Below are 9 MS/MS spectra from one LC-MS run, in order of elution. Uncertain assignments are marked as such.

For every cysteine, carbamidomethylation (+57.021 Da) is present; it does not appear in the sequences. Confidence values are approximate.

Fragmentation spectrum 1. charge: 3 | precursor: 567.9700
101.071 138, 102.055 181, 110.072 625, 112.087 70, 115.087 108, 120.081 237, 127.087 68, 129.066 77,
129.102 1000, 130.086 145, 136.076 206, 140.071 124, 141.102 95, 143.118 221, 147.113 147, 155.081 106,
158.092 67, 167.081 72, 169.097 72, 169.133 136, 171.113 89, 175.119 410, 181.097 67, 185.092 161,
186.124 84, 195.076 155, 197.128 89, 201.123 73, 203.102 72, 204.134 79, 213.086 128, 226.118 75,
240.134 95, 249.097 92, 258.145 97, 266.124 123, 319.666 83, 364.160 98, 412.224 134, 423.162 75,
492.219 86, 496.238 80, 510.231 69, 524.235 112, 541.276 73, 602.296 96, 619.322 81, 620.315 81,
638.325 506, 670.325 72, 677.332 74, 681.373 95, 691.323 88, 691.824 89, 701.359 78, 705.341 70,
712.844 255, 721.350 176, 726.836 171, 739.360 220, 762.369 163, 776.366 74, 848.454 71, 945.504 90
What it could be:
1) ETDPVKSPPLPEHQK (prob. 90%)
From protein: Chromosome alignment-maintaining phosphoprotein 1 (CHAMP1, Q96JM3)
Position in protein: 102-116
Fragment matches:
147.113 y1
412.224 y3
541.276 y4
638.325 y5
319.666 y5++
848.454 y7
945.504 y8
129.102 y1-H2O
130.086 y1-NH3
258.145 y2-NH3
620.315 y5-H2O
213.086 b2-H2O
524.235 b5-H2O
739.360 b7-H2O
102.055 a1
203.102 a2
364.160 internal PEH
492.219 internal PEHQ
101.071 imm Q
110.072 imm H

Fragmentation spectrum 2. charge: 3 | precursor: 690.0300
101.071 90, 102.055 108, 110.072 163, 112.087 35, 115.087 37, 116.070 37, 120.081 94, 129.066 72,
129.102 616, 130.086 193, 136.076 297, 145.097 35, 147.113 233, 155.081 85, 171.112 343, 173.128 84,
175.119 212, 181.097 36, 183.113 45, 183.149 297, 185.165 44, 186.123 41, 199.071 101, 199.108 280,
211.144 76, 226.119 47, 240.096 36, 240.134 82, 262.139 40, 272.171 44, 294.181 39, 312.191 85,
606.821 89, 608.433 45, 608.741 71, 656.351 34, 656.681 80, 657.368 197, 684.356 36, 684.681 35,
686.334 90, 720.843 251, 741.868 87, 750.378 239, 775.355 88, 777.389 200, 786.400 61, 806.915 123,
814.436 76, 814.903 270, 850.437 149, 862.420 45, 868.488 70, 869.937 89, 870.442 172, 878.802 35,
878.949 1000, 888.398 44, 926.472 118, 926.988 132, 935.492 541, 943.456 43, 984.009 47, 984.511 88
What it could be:
1) TPLGSISAENQRPREDAVK (prob. 99%)
From protein: Protein TANC1 (TANC1, Q9C0D5)
Position in protein: 478-496
Fragment matches:
147.113 y1
814.436 y7
606.821 y10++
750.378 y13++
806.915 y14++
850.437 y15++
878.949 y16++
935.492 y17++
984.009 y18++
199.108 b2
312.191 b3
656.351 b7
129.102 y1-H2O
130.086 y1-NH3
741.868 y13-NH3++
869.937 y16-H2O++
870.442 y16-NH3++
926.472 y17-H2O++
926.988 y17-NH3++
181.097 b2-H2O
294.181 b3-H2O
171.112 a2
684.356 prec-NH3+++
183.149 internal PL-CO
211.144 internal PL
101.071 imm Q
102.055 imm E
112.087 imm R-NH3
984.511 y18++ 13C

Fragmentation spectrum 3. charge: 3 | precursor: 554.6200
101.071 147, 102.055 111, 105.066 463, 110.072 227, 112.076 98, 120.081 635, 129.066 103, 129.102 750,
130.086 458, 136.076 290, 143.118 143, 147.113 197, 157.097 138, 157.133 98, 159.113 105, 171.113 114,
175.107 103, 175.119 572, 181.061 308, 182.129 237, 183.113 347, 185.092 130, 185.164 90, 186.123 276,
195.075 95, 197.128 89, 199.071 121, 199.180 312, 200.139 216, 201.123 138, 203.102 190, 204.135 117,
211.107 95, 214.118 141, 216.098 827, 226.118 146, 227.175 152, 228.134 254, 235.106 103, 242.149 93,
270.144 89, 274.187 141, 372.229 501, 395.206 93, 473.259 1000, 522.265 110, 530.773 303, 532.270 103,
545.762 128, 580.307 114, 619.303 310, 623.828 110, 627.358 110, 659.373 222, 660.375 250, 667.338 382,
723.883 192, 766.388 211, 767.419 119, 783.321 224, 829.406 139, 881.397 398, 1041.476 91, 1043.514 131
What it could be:
1) SQISSVN[+0.9840]SDVEALRR (prob. 99%)
From protein: Myosin phosphatase Rho-interacting protein (MPRIP, Q6WCQ1)
Position in protein: 793-807
Fragment matches:
175.119 y1
372.229 y6++
473.259 y8++
530.773 y9++
580.307 y10++
623.828 y11++
667.338 y12++
723.883 y13++
216.098 b2
627.358 y5-NH3
1043.514 y9-NH3
199.071 b2-NH3
101.071 imm Q
102.055 imm E

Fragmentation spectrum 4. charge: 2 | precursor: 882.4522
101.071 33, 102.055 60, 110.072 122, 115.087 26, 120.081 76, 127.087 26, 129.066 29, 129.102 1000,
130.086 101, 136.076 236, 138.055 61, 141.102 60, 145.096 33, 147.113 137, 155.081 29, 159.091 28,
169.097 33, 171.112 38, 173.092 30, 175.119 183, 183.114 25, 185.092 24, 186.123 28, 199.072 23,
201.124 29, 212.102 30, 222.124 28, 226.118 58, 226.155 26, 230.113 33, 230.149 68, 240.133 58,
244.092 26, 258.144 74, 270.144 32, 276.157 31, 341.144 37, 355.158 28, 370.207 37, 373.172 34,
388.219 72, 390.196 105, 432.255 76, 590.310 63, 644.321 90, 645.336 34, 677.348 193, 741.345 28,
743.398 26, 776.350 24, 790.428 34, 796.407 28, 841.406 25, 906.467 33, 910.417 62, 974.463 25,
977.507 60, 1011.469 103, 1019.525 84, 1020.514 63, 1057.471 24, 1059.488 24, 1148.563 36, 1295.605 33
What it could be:
1) ATKSDLETQISSLNEK (prob. 99%)
From protein: Uveal autoantigen with coiled-coil domains and ankyrin repeats (UACA, Q9BZF9)
Position in protein: 1231-1246
Fragment matches:
147.113 y1
276.157 y2
390.196 y3
590.310 y5
677.348 y6
790.428 y7
1019.525 y9
1148.563 y10
796.407 y14++
173.092 b2
388.219 b4
974.463 b9
129.102 y1-H2O
130.086 y1-NH3
258.144 y2-H2O
373.172 y3-NH3
155.081 b2-H2O
370.207 b4-H2O
145.096 a2
101.071 imm Q
102.055 imm E

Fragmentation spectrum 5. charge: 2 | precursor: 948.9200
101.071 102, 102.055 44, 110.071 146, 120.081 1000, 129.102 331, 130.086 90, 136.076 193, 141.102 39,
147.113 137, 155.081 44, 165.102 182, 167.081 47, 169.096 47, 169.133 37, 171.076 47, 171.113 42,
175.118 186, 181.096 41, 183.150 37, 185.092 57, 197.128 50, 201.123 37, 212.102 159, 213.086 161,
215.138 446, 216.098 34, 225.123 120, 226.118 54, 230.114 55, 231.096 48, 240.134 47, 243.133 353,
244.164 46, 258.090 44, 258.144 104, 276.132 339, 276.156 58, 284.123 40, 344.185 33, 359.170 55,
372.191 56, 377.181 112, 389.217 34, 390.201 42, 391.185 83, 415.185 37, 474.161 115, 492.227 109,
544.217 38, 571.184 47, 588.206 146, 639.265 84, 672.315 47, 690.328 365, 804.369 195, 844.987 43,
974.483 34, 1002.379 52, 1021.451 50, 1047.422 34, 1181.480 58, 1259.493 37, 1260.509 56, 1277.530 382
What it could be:
1) ELFQTPCTDNPTTDEK via the M+1 peak (prob. 85%)
From protein: Proliferation marker protein Ki-67 (MKI67, P46013)
Position in protein: 1837-1852
Fragment matches:
147.113 y1
276.156 y2
391.185 y3
492.227 y4
690.328 y6
804.369 y7
1277.530 y11
639.265 y11++
243.133 b2
390.201 b3
129.102 y1-H2O
130.086 y1-NH3
258.144 y2-H2O
672.315 y6-H2O
1260.509 y11-NH3
225.123 b2-H2O
372.191 b3-H2O
102.055 a1
215.138 a2
212.102 internal NP
230.114 internal QT
258.090 internal PC
276.132 internal FQ
359.170 internal FQT-H2O
377.181 internal FQT
389.217 internal LFQ
474.161 internal PCTD
588.206 internal PCTDN
101.071 imm Q
120.081 imm F

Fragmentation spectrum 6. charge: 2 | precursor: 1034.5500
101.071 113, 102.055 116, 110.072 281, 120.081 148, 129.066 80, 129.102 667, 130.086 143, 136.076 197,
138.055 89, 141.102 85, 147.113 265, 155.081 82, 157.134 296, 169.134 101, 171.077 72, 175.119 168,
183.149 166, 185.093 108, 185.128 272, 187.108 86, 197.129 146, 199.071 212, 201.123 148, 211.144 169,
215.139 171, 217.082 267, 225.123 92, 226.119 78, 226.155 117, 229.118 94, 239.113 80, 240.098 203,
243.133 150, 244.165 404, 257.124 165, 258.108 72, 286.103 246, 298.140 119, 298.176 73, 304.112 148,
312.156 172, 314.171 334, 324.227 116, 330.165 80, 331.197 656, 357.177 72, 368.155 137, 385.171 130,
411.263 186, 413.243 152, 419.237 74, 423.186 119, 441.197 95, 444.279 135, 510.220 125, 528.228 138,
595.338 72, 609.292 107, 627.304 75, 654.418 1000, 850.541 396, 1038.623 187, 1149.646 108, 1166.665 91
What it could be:
1) ELSESVQQQSTPVPLISPK via the M+1 peak (prob. 70%)
2) ELSESVQ[+0.9840]QQSTPVPLISPK (prob. 10%)
3) ELSESVQQ[+0.9840]QSTPVPLISPK (prob. 10%)
From protein: MYND-type zinc finger-containing chromatin reader ZMYND8 (ZMYND8, Q9ULU4)
Position in protein: 531-549
Fragment matches (first sequence):
147.113 y1
244.165 y2
331.197 y3
444.279 y4
654.418 y6
850.541 y8
1038.623 y10
1166.665 y11
243.133 b2
330.165 b3
129.102 y1-H2O
130.086 y1-NH3
226.155 y2-H2O
314.171 y3-NH3
1149.646 y11-NH3
225.123 b2-H2O
312.156 b3-H2O
441.197 b4-H2O
528.228 b5-H2O
627.304 b6-H2O
102.055 a1
215.139 a2
169.134 internal PV-CO
183.149 internal PL-CO
185.093 internal SP
187.108 internal SV
197.129 internal PV
199.071 internal SE-H2O
201.123 internal LS
211.144 internal PL
217.082 internal SE
257.124 internal QQ
286.103 internal SES-H2O
298.176 internal TPV
304.112 internal SES
324.227 internal PLI
411.263 internal PLIS
101.071 imm Q

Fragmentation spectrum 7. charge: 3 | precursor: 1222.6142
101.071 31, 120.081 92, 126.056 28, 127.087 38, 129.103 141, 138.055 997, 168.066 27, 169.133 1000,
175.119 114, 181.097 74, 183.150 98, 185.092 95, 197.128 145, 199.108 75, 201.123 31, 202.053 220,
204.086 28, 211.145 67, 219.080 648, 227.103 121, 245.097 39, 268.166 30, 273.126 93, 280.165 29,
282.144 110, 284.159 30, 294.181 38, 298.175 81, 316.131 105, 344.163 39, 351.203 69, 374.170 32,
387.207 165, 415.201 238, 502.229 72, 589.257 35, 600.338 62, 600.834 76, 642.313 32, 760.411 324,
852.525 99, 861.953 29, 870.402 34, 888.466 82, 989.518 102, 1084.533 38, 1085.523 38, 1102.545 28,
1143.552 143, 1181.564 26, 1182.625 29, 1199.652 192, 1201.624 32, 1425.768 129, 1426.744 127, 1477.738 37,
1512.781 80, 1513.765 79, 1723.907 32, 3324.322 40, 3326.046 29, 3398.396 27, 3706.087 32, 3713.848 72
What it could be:
1) AM[+15.9949]PVPTTPEFQSPVTTDQPISPEPITQPSCIKR (prob. 90%)
From protein: Mediator of DNA damage checkpoint protein 1 (MDC1, Q14676)
Position in protein: 1691-1723
Fragment matches:
175.119 y1
760.411 y6
888.466 y7
989.518 y8
1199.652 y10
600.338 y10++
1425.768 y12
1512.781 y13
861.953 y15++
1084.533 y19++
1182.625 y21++
219.080 b2
316.131 b3
415.201 b4
351.203 b4-CH4SO
387.207 a4
280.165 internal VPT-H2O
284.159 internal SPV
294.181 internal PVP
298.175 internal VPT
344.163 internal M[+15.9949]PV
374.170 internal PEF
502.229 internal PEFQ
589.257 internal PEFQS
642.313 internal PVTTDQ
101.071 imm Q
120.081 imm F

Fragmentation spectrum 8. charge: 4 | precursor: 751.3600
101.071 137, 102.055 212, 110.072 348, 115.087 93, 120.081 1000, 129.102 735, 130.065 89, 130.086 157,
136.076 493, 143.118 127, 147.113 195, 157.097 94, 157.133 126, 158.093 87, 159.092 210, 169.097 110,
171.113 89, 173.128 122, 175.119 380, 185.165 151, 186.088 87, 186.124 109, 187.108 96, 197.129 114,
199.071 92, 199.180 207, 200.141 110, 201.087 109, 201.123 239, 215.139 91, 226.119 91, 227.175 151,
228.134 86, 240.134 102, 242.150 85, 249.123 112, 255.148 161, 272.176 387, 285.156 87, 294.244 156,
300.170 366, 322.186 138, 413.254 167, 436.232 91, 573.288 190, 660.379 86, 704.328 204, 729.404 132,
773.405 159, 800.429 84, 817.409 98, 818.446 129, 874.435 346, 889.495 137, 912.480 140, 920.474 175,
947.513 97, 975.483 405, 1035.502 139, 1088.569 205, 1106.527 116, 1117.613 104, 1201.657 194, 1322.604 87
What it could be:
1) ALHPAAVSAAAEFENAESEADFSIHFNR via the M+1 peak (prob. 90%)
Fragment matches:
175.119 y1
436.232 y3
573.288 y4
773.405 y6
920.474 y7
1035.502 y8
1106.527 y9
1322.604 y11
322.186 b3
660.379 b7
818.446 b9
889.495 b10
158.093 y1-NH3
729.404 b8-H2O
800.429 b9-H2O
157.133 a2
240.134 internal PAA
242.150 internal AAV
102.055 imm E
110.072 imm H
120.081 imm F

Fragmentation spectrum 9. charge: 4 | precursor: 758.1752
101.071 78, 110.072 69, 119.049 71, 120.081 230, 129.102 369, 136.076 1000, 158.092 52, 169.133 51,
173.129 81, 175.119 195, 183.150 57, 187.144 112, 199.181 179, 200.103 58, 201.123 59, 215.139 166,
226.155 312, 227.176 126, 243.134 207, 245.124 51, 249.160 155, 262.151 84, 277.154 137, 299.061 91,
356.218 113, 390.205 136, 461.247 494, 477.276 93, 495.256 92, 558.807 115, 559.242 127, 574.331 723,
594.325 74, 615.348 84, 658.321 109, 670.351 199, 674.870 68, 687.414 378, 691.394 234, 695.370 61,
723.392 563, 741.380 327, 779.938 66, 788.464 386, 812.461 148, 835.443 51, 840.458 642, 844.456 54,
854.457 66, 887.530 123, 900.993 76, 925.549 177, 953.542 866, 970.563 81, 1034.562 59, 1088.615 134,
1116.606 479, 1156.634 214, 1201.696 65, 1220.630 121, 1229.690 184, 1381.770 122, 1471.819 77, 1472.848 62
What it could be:
1) GLVREDAVLYLLEIPKGEM[+15.9949]VTILAQSR (prob. 99%)
From protein: Tight junction protein 2 (TJP2, Q9UDY2)
Position in protein: 565-591
Fragment matches:
175.119 y1
262.151 y2
461.247 y4
574.331 y5
687.414 y6
788.464 y7
887.530 y8
1034.562 y9
1220.630 y11
674.870 y12++
723.392 y13++
779.938 y14++
844.456 y15++
900.993 y16++
670.351 b6
840.458 b8
953.542 b9
477.276 b9++
1116.606 b10
558.807 b10++
1229.690 b11
615.348 b11++
1471.819 b13
158.092 y1-NH3
245.124 y2-NH3
970.563 y9-CH4SO
1156.634 y11-CH4SO
691.394 y13-CH4SO++
835.443 y15-H2O++
812.461 a8
925.549 a9
1088.615 a10
1201.696 a11
173.129 internal VT-CO
187.144 internal TI-CO
199.181 internal LL-CO
200.103 internal AQ
201.123 internal VT
215.139 internal TI
226.155 internal PK
227.176 internal LL
243.134 internal LE
249.160 internal LY-CO
277.154 internal LY
356.218 internal LLE
658.321 internal PKGEM[+15.9949]V
101.071 imm Q
136.076 imm Y

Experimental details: Origin (species): Homo sapiens. Cell fractionation into secreted, cytoplasmic and nuclear proteins; bottom-up digestion; data-dependent LC-MS/MS on a Q Exactive Orbitrap; MaxQuant identification and label-free quantification. Recorded for this sample: strain: primary human umbilical vein endothelial cells (HUVEC); material: cells; extract: nuclear protein fraction; treatment: untreated control; method: Q Exactive, data-dependent label-free. Protease for the digest: trypsin. The spectra were recorded with HCD fragmentation.